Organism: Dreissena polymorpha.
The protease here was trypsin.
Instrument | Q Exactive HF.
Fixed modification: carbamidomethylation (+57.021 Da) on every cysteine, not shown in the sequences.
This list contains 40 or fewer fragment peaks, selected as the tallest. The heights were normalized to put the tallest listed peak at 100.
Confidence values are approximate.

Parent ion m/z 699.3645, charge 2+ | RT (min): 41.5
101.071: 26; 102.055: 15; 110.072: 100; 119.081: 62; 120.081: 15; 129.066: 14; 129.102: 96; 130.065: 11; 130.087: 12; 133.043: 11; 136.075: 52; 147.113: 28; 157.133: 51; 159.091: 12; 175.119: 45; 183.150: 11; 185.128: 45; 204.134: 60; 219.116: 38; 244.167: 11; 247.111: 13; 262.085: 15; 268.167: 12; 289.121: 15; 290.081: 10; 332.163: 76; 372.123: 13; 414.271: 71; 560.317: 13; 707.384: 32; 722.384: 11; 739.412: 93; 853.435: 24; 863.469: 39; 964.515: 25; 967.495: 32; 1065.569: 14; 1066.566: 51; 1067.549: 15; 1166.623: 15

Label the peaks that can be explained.
y1 147.113, y2 204.134, y4 414.271, y7 739.412, y9 967.495, y10 1066.566, b2 185.128, b3 332.163, y1-18 129.102, y1-17 130.087, y7-17 722.384, b3-64 268.167, a2 157.133, M(ox)V-28 internal 219.116, M(ox)V internal 247.111

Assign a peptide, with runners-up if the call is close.
AIM(ox)VNNPNNPIGK
Confidence: 0.99

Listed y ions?
y1, y2, y4, y7, y9 and y10.

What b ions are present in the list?
b2 and b3.

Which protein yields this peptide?
Aminotransferase class I/classII large domain-containing protein (DPMN_152896, A0A9D4FMR8), residues 177 to 189.